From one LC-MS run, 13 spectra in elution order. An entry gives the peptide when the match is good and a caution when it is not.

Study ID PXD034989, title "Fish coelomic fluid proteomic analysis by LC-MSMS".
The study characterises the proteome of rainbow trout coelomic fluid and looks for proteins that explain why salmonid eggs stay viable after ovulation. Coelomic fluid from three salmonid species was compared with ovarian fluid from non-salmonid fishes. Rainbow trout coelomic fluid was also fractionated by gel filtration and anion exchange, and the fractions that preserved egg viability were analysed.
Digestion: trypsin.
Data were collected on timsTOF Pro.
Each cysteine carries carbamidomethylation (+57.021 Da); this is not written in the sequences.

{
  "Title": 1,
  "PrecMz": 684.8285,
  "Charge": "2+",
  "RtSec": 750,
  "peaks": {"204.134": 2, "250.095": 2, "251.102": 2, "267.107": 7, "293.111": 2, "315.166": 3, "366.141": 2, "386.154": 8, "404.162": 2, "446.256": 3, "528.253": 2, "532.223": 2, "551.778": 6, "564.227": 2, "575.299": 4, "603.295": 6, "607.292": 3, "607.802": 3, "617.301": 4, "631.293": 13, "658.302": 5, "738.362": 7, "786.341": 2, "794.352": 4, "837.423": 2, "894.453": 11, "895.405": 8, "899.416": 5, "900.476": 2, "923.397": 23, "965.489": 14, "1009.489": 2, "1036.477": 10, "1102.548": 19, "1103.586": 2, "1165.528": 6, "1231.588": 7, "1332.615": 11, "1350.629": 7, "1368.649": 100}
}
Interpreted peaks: 204.134: y2, 267.107: b2, 293.111: internal YE, 315.166: y3-18, 386.154: b3-18, 404.162: b3, 446.256: y4, 532.223: b5, 551.778: y10^2+, 575.299: y5, 603.295: a6, 607.292: y11-18^2+, 631.293: b6, 738.362: y6, 794.352: b7, 837.423: y7, 894.453: y8, 895.405: a8, 923.397: b8, 965.489: y9, 1036.477: b9, 1102.548: y10, 1165.528: b10, 1231.588: y11, 1368.649: p
Ranked matches:
* HEHAGVYELEGK, confident
Elemental formula: C60H89N17O20
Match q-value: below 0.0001

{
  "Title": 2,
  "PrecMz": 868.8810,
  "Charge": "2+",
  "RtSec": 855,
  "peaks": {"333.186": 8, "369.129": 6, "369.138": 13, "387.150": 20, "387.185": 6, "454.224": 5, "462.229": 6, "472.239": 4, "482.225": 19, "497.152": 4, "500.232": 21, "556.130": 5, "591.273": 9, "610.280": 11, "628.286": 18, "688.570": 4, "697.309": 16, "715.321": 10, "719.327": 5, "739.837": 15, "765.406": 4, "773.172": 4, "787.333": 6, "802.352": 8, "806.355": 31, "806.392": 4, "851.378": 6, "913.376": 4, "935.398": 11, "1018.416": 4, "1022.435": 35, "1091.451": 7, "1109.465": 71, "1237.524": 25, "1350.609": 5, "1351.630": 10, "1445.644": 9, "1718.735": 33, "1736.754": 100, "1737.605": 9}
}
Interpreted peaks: 333.186: y3, 369.138: b3-18, 387.150: b3, 462.229: y4, 472.239: a4, 482.225: b4-18, 500.232: b4, 591.273: y5, 610.280: b5-18, 628.286: b5, 697.309: b6-18, 715.321: b6, 719.327: y6, 739.837: y13^2+, 802.352: b7, 806.355: y7, 913.376: b8-18, 935.398: y8, 1022.435: y9, 1091.451: y10-18, 1109.465: y10, 1237.524: y11, 1350.609: y12, 1736.754: p
Ranked matches:
* EEQLQSSESQEEASR, confident
Elemental formula: C67H109N21O33
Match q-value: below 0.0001

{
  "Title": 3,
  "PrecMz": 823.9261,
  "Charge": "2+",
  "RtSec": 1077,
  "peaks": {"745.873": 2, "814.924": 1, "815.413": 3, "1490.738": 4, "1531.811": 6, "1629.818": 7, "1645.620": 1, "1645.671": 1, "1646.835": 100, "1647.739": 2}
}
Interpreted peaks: 814.924: p-18^2+, 815.413: p-17^2+, 1531.811: y12, 1646.835: p
Ranked matches:
* DKRPEGRPEFPYR, tentative

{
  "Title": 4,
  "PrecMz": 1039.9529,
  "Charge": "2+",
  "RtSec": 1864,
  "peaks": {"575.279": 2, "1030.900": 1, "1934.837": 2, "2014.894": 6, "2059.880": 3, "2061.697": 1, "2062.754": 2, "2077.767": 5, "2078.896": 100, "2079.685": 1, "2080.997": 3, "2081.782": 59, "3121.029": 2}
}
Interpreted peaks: 575.279: y5, 1934.837: y17, 2078.896: p
Ranked matches:
* SGHGQVAFM(+15.99)CQDGIPSSER, tentative

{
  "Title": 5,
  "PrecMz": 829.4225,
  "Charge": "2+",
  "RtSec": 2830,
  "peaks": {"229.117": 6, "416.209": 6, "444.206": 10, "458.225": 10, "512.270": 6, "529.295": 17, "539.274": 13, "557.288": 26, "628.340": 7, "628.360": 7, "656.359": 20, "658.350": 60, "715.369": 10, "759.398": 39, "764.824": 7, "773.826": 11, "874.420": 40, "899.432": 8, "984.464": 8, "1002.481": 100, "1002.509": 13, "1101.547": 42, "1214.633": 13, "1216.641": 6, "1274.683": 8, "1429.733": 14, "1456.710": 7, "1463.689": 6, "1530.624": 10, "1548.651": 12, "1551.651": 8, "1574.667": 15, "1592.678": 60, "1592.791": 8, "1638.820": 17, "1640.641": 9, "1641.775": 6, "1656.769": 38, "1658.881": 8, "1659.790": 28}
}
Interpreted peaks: 229.117: b2, 416.209: a5, 444.206: b5, 529.295: a6, 539.274: b6-18, 557.288: b6, 628.360: a7, 656.359: b7, 658.350: y6, 715.369: y14^2+, 759.398: y7, 874.420: y8, 899.432: b9, 984.464: y9-18, 1002.481: y9, 1101.547: y10, 1214.633: y11, 1429.733: y14
Ranked matches:
* VEGSALVQDTPGESLR, fairly confident
Elemental formula: C69H116N20O27
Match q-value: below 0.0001

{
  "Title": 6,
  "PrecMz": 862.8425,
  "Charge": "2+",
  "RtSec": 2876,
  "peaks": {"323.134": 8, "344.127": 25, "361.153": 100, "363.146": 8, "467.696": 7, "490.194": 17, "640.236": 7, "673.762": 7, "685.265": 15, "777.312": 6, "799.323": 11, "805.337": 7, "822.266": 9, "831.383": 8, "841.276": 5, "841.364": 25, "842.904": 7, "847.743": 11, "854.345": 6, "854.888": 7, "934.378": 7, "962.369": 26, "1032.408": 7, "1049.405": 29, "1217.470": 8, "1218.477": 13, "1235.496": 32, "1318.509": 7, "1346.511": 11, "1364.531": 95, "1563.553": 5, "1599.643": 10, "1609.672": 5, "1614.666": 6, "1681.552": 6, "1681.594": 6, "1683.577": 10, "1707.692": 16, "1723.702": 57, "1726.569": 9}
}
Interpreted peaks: 344.127: y3-17, 361.153: y3, 490.194: y4, 673.762: b11-18^2+, 685.265: b6, 799.323: b7, 854.345: p-17^2+, 934.378: a8, 962.369: b8, 1049.405: b9, 1217.470: b10-18, 1218.477: b10-17, 1235.496: b10, 1346.511: b11-18, 1364.531: b11
Ranked matches:
* HMSNTNNYSWEPNM, fairly confident
Elemental formula: C72H101N21O25S2
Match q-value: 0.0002

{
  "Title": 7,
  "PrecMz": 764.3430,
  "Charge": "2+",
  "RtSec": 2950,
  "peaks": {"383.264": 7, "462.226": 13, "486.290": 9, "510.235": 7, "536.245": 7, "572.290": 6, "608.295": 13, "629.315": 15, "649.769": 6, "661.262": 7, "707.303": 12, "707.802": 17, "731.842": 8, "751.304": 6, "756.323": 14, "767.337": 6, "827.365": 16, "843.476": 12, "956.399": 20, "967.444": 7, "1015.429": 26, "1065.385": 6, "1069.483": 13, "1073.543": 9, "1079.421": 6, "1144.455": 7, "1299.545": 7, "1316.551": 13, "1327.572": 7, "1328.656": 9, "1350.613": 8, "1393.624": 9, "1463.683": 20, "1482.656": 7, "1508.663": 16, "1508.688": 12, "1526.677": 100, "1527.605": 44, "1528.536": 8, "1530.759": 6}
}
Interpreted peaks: 462.226: y4, 572.290: b5, 756.323: y6, 827.365: y7, 956.399: y8, 1069.483: y9, 1327.572: y11
Ranked matches:
* TVEEIEAFM(+15.99)ADEK, confident
Elemental formula: C65H102N14O26S
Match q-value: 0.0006

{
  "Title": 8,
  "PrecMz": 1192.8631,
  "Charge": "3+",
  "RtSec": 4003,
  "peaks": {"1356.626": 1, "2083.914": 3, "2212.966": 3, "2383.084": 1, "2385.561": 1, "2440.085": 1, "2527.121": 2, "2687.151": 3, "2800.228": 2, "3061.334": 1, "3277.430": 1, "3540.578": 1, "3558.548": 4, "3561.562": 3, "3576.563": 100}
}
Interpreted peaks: 1356.626: y13, 2083.914: y20, 2212.966: y21, 2383.084: y23, 2440.085: y24, 2527.121: y25, 2687.151: y26, 2800.228: y27, 3061.334: y29, 3277.430: y31, 3576.563: p
Ranked matches:
* EAVTDNFLCSGGIEPETDDVACKGESGGASYVNK, fairly confident
Elemental formula: C148H230N40O59S2
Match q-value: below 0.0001

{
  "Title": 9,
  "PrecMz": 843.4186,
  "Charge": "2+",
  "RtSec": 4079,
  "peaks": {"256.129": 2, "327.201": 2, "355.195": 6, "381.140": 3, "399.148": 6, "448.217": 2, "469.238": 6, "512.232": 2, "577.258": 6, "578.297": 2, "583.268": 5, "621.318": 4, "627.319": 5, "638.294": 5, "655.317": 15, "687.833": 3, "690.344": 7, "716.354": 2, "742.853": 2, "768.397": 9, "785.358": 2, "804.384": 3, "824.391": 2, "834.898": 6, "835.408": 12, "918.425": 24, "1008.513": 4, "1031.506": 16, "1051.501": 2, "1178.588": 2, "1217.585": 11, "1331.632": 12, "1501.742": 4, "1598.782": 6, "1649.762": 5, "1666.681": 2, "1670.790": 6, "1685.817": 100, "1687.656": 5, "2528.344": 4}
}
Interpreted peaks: 256.129: b3, 327.201: a4, 355.195: b4, 448.217: y4, 469.238: b5, 577.258: y5, 627.319: a6, 638.294: b6-17, 655.317: b6, 690.344: y6, 742.853: y13-17^2+, 768.397: b7, 804.384: y7, 834.898: p-17^2+, 918.425: y8, 1031.506: y9, 1217.585: y10, 1331.632: y11, 1501.742: y13, 1598.782: y14, 1685.817: p
Ranked matches:
* SPAVNWINNLETDGR, confident
Elemental formula: C72H112N22O25
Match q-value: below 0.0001

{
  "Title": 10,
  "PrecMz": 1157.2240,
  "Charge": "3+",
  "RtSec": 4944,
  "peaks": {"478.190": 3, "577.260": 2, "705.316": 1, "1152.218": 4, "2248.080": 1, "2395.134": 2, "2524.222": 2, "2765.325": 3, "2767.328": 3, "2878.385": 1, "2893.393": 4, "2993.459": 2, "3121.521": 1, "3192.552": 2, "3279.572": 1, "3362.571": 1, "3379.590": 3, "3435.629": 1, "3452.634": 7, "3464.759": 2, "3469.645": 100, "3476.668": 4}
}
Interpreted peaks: 478.190: b4, 577.260: b5, 705.316: b6, 2248.080: y20, 2395.134: y21, 2765.325: b24, 2878.385: b25, 2893.393: y25, 3121.521: y27, 3192.552: y28, 3279.572: b28, 3362.571: b29-18, 3469.645: p
Ranked matches:
* YNAEVQELQFDATSQSHTIEKPFTITWNTA, fairly confident
Elemental formula: C155H229N39O52
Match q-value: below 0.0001

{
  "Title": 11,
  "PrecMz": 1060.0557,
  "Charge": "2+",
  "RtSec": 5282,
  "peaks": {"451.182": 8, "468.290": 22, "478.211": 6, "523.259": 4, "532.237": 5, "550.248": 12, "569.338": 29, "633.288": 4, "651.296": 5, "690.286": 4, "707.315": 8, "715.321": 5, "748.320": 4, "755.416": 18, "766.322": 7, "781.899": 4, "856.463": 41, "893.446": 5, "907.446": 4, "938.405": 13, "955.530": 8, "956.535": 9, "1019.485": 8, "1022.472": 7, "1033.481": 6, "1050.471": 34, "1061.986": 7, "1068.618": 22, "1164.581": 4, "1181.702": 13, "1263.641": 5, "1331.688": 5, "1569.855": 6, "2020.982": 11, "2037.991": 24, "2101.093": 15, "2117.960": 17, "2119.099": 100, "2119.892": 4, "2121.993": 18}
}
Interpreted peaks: 451.182: b4, 468.290: y4, 532.237: b5-18, 550.248: b5, 569.338: y5, 633.288: b6-18, 651.296: b6, 755.416: y6, 766.322: b7, 856.463: y7, 938.405: b9, 955.530: y8, 956.535: y8 isotope, 1033.481: b10-18, 1068.618: y9, 1164.581: b11, 1181.702: y10, 1263.641: b12, 1569.855: y14, 2119.099: p
Ranked matches:
* FSTDVTDTAIIVTWTPVPR, confident
Elemental formula: C97H151N23O30
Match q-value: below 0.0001

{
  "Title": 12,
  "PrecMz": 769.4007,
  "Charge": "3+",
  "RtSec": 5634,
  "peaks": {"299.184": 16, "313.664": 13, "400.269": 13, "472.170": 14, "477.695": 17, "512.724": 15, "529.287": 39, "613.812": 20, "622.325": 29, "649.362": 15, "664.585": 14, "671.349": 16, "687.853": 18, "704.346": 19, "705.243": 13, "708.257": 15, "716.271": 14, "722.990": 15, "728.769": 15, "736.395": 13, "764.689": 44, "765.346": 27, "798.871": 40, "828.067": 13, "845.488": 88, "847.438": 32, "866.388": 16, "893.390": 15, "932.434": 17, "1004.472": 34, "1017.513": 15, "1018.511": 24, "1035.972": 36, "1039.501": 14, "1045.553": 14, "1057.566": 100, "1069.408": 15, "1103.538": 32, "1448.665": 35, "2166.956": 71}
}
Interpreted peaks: 529.287: y9^2+, 613.812: y10-17^2+, 622.325: y10^2+, 649.362: y5, 671.349: b6, 845.488: y7, 847.438: b8-18, 1045.553: b10-18, 1057.566: y9
Ranked matches:
* LSVQWGPPPTWPDPVNFQLK, fairly confident
Elemental formula: C111H160N26O28
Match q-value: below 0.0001

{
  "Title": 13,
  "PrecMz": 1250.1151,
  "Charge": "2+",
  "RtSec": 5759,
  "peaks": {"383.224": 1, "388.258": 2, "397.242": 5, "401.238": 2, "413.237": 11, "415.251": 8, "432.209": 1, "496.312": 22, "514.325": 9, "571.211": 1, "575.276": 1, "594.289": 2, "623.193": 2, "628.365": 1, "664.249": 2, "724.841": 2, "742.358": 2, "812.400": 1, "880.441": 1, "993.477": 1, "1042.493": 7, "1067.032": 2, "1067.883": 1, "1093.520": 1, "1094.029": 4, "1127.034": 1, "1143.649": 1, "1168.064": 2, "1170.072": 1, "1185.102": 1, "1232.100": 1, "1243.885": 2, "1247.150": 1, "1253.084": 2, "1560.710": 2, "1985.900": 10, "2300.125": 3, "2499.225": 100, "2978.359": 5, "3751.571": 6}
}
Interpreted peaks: 397.242: b4-18, 415.251: b4, 496.312: b5-18, 514.325: b5, 594.289: y5, 812.400: y7, 993.477: y17^2+, 1042.493: y9, 1093.520: y19^2+, 1985.900: y17, 2499.225: p
Ranked matches:
* VTLTVPDTITTWETEAFCLSSK, fairly confident
Elemental formula: C111H175N25O38S
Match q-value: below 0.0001